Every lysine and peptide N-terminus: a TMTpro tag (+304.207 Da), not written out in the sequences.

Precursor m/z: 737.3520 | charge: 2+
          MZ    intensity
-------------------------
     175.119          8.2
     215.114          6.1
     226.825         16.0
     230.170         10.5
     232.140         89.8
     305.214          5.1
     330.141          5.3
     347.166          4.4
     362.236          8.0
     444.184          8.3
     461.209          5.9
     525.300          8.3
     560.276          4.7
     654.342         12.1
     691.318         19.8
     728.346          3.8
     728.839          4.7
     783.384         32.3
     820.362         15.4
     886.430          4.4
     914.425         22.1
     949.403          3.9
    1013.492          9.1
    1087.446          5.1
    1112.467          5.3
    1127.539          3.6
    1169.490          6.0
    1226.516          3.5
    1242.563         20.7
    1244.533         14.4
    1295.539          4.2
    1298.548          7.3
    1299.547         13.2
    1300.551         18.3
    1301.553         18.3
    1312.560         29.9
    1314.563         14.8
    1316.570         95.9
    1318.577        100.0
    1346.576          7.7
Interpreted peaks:
- 175.119: y1
- 232.140: y2
- 347.166: y3
- 461.209: y4
- 560.276: y5
- 691.318: y6
- 820.362: y7
- 949.403: y8
- 1112.467: y9
- 362.236: b1
- 525.300: b2
- 654.342: b3
- 783.384: b4
- 914.425: b5
- 1013.492: b6
- 1127.539: b7
- 1242.563: b8
- 215.114: y2-NH3
- 330.141: y3-NH3
- 444.184: y4-NH3
- 886.430: a5
- 728.346: precursor-H2O(2+)
- 728.839: precursor-NH3(2+)
- 305.214: intact tag
Matches:
  GYEEMVNN(deam)GR 99%
Mods: deamidation on N8 | Chemical formula: C55[13C]7H97N15[15N]2O22S | Error: +0.3 ppm | Bond coverage: 9 of 9 | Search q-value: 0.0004 | Order taken from the database: none

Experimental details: The protease here was trypsin. Spectra were acquired on Orbitrap Fusion Lumos.